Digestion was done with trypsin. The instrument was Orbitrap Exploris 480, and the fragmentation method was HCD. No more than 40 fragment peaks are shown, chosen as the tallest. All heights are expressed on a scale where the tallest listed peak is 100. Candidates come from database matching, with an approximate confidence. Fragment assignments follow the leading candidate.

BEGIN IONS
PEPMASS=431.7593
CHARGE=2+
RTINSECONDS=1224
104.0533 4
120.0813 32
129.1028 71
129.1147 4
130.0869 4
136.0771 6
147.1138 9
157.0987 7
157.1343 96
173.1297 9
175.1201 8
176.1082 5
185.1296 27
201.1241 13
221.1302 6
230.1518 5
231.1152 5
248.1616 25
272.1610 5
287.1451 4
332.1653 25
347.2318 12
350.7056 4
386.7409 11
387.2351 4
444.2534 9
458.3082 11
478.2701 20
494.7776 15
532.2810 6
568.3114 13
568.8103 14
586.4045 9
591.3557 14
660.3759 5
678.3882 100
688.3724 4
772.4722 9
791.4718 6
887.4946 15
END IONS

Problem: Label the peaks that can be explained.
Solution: 104.0533 is immonium M, 129.1028 is y1-H2O+, 130.0869 is y1-NH3+, 147.1138 is y1+, 157.1343 is a2+, 173.1297 is internal LS-CO, 185.1296 is b2+, 201.1241 is internal LS, 230.1518 is y2-H2O+, 231.1152 is internal MV, 248.1616 is y2+, 272.1610 is b3+, 332.1653 is internal SLM, 347.2318 is y3+, 387.2351 is y7-H2O++, 478.2701 is y4+, 591.3557 is y5+, 660.3759 is y6-H2O+, 678.3882 is y6+, 791.4718 is y7+

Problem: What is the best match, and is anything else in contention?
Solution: ALSLMVTK
Assignment confidence: 99%
Likely interfering peptide: GVFTDGEKAVLR/3 at m/z 431.24, with 157.0987 is b2+, 175.1201 is y1+, 458.3082 is y4+, 586.4045 is y5+, 772.4722 is y7+, 887.4946 is y8+